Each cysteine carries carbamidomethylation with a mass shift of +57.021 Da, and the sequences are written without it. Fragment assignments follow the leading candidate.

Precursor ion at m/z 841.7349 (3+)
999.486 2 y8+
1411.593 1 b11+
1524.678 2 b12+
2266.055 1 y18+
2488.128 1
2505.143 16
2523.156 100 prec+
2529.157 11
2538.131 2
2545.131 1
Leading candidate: EQQNAFYEILHLPNLNEEQR + a potassium ion in place of a proton (+37.956 Da) (site open) (very low, 30%)

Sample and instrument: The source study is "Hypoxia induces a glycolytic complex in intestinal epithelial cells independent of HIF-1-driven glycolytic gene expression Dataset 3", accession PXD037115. The origin of the sample is Homo sapiens. The proteins underwent trypsin digestion. Spectra from Q Exactive. Fragments with a clear isotope pattern were recalculated as singly charged ions.